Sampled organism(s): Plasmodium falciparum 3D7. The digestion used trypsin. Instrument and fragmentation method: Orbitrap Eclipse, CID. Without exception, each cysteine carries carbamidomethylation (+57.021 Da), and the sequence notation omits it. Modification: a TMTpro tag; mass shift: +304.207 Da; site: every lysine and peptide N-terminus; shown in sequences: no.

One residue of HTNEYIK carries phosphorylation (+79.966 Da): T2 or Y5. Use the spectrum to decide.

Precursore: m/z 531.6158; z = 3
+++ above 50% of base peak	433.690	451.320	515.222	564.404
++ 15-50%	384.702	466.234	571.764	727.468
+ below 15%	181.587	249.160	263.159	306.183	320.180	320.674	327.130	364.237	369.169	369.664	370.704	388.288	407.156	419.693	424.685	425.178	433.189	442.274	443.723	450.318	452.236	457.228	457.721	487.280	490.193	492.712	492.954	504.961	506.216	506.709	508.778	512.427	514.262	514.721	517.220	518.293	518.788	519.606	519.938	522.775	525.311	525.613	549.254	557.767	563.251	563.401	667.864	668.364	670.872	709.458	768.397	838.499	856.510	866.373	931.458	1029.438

The modification is assigned to T2: HT[Phospho]NEYIK. T2, not Y5, is consistent with b3^2 at 369.169, b4^2 at 433.690 and y3 at 727.468.

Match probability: 99%
Ions assigned: 263.16: b2-H3PO4^2, 320.18: b3-H3PO4^2, 364.24: y3^2, 369.17: b3^2, 384.70: b4-H3PO4^2, 407.16: internal NEY, 424.69: b4-H2O^2, 425.18: b4-NH3^2, 433.69: b4^2, 442.27: b1, 451.32: y1, 466.23: b5-H3PO4^2, 506.22: b5-H2O^2, 506.71: b5-NH3^2, 515.22: b5^2, 522.78: b6-H3PO4^2, 525.31: b2-H3PO4, 525.61: precursor-H2O^3, 563.25: b6-NH3^2, 564.40: y2, 571.76: b6^2, 709.46: y3-H2O, 727.47: y3, 768.40: b4-H3PO4, 838.50: y4-H2O, 856.51: y4, 866.37: b4, 931.46: b5-H3PO4, 1029.44: b5